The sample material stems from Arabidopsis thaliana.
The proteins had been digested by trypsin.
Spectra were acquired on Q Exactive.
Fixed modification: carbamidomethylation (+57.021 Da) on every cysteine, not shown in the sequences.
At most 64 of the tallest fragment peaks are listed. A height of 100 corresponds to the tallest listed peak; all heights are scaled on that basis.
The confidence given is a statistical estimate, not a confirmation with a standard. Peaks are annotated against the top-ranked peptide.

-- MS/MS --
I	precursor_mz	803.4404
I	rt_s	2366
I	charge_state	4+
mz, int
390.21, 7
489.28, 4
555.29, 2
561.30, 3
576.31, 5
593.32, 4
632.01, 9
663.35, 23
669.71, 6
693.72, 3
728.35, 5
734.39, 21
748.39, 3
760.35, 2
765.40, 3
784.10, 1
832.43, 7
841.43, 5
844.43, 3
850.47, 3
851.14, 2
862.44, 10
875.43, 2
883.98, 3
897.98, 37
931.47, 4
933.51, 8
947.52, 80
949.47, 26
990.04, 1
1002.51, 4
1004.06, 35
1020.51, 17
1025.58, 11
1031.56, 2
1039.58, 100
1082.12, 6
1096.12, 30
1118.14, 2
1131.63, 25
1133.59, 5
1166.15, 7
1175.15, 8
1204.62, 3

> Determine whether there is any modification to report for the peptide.
No, there is none to report.

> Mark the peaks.
390.21: y3
489.28: y4
576.31: y5
663.35: y6
734.39: y7
862.44: y8
949.47: y9
1020.51: y10
1133.59: y11
1204.62: y12
765.40: b7
748.39: b14²⁺
841.43: b16²⁺
561.30: b16³⁺
897.98: b17²⁺
947.52: b18²⁺
632.01: b18³⁺
1004.06: b19²⁺
669.71: b19³⁺
1039.58: b20²⁺
1096.12: b21²⁺
1131.63: b22²⁺
1175.15: b23²⁺
844.43: y8-H2O
931.47: y9-H2O
1002.51: y10-H2O
933.51: b9-H2O
832.43: b16-H2O²⁺
1166.15: b23-H2O²⁺

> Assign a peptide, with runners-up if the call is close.
1. RQPQSPAVSATESRVSLVLALASQASSVSQR, probability 0.99

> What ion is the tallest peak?
That's b20²⁺ at m/z 1039.58, in other words the first 20 residues (RQPQSPAVSATESRVSLVLA), charge 2+.

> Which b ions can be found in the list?
b7, b14, b16, b17, b18, b19, b20, b21, b22 and b23.

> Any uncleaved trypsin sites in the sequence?
2 missed: after R1 and R14.